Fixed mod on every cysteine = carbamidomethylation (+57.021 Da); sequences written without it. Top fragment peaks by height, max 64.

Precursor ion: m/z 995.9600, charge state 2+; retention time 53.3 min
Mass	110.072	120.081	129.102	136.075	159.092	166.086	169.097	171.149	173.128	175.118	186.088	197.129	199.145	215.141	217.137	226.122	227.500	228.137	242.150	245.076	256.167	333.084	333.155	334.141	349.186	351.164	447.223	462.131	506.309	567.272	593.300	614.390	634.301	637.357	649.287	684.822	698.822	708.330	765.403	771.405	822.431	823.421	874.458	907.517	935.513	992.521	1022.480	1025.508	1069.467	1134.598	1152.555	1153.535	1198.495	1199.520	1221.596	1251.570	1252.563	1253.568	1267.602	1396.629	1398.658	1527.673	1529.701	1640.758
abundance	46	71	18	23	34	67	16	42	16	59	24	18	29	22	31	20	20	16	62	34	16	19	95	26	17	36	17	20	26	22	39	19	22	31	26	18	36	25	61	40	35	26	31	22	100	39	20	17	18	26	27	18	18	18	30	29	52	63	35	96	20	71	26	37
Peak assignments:
| m/z | ion |
|---|---|
| 166.086 | y1 +F |
| 351.164 | y3 +QG |
| 199.145 | b2 +VV |
| 256.167 | b3 +G |
| 506.309 | b5 +IH |
| 637.357 | b6 +M |
| 765.403 | b7 +Q |
| 822.431 | b8 +G |
| 935.513 | b9 +I |
| 992.521 | b10 +G |
| 1152.555 | b11 +C |
| 1267.602 | b12 +D |
| 634.301 | b12^2 |
| 1396.629 | b13 +E |
| 698.822 | b13^2 |
| 1527.673 | b14 +M |
| 1640.758 | b15 +L |
| 333.155 | y3-H2O |
| 334.141 | y3-NH3 |
| 447.223 | y4-NH3 |
| 171.149 | a2 |
| 907.517 | a9 |
| 186.088 | int. QG |
| 228.137 | int. GIG |
| 242.150 | int. LQ |
| 245.076 | int. DE |
| 333.084 | int. GCD |
| 462.131 | int. GCDE |
| 110.072 | H immonium |
| 120.081 | F immonium |
Possible sequences:
* VVGIHMQGIGCDEMLQGF, near certain, 99%
Calculated monoisotopic mass: 1989.9111 Da
Backbone bonds with an ion: 14 of 17
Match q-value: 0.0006
Source protein: Glutathione reductase (GSR, E1BKZ1)
Species: Bos taurus
Cleavage: one end was not made by the enzyme
Residues the ladder does not order: I4-H5, Q16-G17

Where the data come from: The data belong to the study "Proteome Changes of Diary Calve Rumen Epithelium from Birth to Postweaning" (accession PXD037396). Species: Bos taurus. Sample conditions: strain: Holstein; material: rumen epithelium. Digestion: trypsin. Instrument = Q Exactive HF; fragmentation = HCD.